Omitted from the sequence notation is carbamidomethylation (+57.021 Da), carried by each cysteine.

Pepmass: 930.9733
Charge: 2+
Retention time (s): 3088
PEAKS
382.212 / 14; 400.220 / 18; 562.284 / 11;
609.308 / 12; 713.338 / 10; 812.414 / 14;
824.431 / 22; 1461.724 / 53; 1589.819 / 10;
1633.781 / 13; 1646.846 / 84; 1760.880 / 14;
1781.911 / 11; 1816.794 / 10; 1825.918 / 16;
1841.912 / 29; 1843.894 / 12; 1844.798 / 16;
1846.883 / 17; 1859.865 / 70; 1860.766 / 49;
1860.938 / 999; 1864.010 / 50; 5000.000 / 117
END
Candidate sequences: {"VDGKPTDVTCLLNETAK": "90%"}
Modifications: only the fixed ones | Formula: C78H133N21O29S | Precursor mass error: +1.2 ppm | Share of listed intensity explained: 72% | Bond coverage: 5 of 16
Identified fragments:
  382.212 b4-H2O
  400.220 b4
  562.284 y5
  812.414 b8
  1461.724 y13
  1589.819 y14
  1646.846 y15
  1860.938 precursor

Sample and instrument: Source organism: Adineta vaga. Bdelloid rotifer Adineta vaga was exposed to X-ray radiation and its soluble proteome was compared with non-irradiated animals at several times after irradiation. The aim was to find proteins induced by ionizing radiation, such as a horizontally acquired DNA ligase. Experimental condition: material: whole animal soluble protein extract. The proteins underwent trypsin digestion. Note that the instrument was timsTOF Pro.